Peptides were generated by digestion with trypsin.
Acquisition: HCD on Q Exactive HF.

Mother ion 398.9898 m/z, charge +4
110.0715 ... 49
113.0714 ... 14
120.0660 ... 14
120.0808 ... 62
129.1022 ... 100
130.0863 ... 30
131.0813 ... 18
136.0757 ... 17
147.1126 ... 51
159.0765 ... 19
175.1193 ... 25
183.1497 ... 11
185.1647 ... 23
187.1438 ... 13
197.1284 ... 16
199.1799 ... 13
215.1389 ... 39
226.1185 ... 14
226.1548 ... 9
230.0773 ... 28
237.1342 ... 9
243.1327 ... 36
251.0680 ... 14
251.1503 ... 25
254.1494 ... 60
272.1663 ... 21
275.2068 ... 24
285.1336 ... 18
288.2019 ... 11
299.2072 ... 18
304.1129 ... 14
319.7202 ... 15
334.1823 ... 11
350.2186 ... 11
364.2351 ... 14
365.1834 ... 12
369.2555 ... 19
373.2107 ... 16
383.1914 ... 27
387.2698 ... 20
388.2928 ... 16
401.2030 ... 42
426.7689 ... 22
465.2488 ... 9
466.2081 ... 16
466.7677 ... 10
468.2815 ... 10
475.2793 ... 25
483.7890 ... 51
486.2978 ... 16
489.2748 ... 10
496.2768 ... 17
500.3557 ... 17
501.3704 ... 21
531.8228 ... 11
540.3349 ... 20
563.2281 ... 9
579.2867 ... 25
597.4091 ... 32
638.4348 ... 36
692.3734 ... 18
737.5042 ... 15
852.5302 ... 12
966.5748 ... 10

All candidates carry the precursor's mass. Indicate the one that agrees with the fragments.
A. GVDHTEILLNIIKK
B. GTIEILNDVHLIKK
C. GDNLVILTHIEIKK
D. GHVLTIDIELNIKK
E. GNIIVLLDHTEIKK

B

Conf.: 99%
Identified fragments: 110.0715 (Imm-H), 129.1022 (y1-H2O), 130.0863 (y1-NH3), 131.0813 (a2), 147.1126 (y1), 159.0765 (b2), 187.1438 (int TI-CO), 197.1284 (int TI-H2O), 215.1389 (int TI), 230.0773 (int ND), 237.1342 (int VH), 243.1327 (int IE), 251.1503 (int HL), 254.1494 (b3-H2O), 275.2068 (y2), 319.7202 (y5²⁺), 350.2186 (int VHL), 364.2351 (int HLI), 369.2555 (y6²⁺), 373.2107 (a4), 383.1914 (b4-H2O), 388.2928 (y3), 401.2030 (b4), 426.7689 (y7²⁺), 465.2488 (int DVHL), 466.2081 (int NDVH), 475.2793 (y8-NH3²⁺), 483.7890 (y8²⁺), 496.2768 (b5-H2O), 501.3704 (y4), 531.8228 (y9-NH3²⁺), 540.3349 (y9²⁺), 638.4348 (y5), 737.5042 (y6), 852.5302 (y7), 966.5748 (y8)